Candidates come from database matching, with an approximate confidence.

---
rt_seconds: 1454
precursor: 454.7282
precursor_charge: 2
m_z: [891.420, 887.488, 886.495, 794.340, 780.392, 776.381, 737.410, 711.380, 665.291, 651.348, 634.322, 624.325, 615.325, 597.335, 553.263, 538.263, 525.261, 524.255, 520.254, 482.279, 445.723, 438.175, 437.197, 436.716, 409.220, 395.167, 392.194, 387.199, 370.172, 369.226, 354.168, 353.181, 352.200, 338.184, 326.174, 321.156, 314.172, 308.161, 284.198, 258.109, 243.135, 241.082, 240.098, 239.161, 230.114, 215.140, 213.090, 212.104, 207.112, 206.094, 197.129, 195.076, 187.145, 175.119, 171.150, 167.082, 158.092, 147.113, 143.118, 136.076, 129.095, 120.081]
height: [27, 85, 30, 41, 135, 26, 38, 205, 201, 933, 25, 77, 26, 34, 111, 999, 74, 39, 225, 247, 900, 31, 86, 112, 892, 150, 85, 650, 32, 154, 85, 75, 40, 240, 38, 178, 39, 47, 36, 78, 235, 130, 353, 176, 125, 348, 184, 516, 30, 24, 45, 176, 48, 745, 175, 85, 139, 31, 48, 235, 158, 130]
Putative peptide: QELEAYR [almost certain, 99%]
Theoretical neutral mass: 907.4399 Da; Precursor error: +2.1 ppm; From protein: Pyruvate dehydrogenase E1 component subunit alpha (pdhA, Q57D10); Taxon: Brucella abortus; Residues the ladder does not order: none
Assigned peaks:
immonium Y	136.076
y1-NH3	158.092
y1	175.119
int(EL-CO)	215.140
a2	230.114
b2-H2O	240.098
b2-NH3	241.082
int(EL)	243.135
b2	258.109
int(LEA)	314.172
y2-NH3	321.156
y5++	326.174
y2	338.184
b3-H2O	353.181
b3-NH3	354.168
y3-NH3	392.194
y3	409.220
p-H2O++	445.723
y4-H2O	520.254
y4	538.263
b5-H2O	553.263
y5-NH3	634.322
y5	651.348
y6	780.392

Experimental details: The material is from Brucella abortus. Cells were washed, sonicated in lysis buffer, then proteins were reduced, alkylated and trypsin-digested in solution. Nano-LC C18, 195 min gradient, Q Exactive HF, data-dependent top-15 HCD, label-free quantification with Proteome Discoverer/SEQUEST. Experimental condition: strain: 104-M; material: cells. Protein cleavage by trypsin.